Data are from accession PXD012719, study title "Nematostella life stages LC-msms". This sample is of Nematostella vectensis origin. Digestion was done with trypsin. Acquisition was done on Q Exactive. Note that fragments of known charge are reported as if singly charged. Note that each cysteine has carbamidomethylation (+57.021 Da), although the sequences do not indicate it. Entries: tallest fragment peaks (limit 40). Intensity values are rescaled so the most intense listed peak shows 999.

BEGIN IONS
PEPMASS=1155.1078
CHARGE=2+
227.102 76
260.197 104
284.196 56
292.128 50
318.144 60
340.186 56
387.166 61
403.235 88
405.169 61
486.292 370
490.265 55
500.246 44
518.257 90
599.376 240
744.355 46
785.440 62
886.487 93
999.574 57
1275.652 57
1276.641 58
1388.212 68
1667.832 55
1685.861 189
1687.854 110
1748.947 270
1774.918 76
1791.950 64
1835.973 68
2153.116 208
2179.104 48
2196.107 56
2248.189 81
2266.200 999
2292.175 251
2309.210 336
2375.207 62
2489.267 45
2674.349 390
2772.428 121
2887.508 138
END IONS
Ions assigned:
ion	m/z
y2 +LK	260.20
y4 +PE	486.29
y5 +L	599.38
y7 +AD	785.44
y8 +T	886.49
y9 +L	999.57
y15	1748.95
y16 +S	1835.97
y19 +PGY	2153.12
prec	2309.21
internal PGY	318.14
internal LPE	340.19
Best match: (carb)-LPGYSPETFFKLTADLPELK
Est. probability: 25%
Lower-ranked matches: LPGYSPETFFK(carb)LTADLPELK [10%]
The fragments leave the site open.
Neutral mass: 2308.201 Da